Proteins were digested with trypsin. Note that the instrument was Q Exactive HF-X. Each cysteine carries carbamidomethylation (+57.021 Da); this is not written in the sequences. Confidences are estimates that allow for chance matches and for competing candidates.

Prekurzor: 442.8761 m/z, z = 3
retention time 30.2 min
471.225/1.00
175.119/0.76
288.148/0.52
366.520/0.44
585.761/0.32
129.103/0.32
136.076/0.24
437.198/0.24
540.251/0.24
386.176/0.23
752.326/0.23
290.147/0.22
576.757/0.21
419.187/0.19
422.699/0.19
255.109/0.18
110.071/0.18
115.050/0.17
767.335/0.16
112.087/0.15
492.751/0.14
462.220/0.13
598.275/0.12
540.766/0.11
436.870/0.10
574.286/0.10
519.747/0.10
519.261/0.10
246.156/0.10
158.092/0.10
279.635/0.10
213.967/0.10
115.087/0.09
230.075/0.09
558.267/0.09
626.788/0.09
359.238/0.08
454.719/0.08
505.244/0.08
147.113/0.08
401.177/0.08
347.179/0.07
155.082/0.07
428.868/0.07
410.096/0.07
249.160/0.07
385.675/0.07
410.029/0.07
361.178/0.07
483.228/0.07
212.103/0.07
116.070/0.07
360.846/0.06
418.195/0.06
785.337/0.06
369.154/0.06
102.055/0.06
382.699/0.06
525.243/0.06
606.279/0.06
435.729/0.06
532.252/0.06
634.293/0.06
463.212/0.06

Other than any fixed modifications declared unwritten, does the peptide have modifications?
None.

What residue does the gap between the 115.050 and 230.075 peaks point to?
The spacing of 115.025 matches aspartate (D), whose residue mass is 115.027.

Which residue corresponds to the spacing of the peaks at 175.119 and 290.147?
Spacing 115.028 -> aspartate (D), residue mass 115.027.

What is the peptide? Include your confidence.
GGDRPGPDREDR
Confidence: secure

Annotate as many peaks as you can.
175.119: y(1) | 290.147: y(2) | 419.187: y(3) | 288.148: y(4)++ | 422.699: y(7)++ | 471.225: y(8)++ | 366.520: y(9)+++ | 115.050: b(2) | 230.075: b(3) | 386.176: b(4) | 483.228: b(5) | 540.251: b(6) | 752.326: b(8) | 454.719: b(9)++ | 576.757: b(11)++ | 158.092: y(1)-NH3 | 401.177: y(3)-H2O | 558.267: y(4)-NH3 | 279.635: y(4)-NH3++ | 385.675: y(6)-NH3++ | 462.220: y(8)-H2O++ | 540.766: y(9)-NH3++ | 598.275: y(10)-NH3++ | 626.788: y(11)-NH3++ | 369.154: b(4)-NH3 | 436.870: parent-H2O+++ | 437.198: parent-NH3+++ | 155.082: int(PG) | 102.055: imm(E) | 112.087: imm(R-NH3)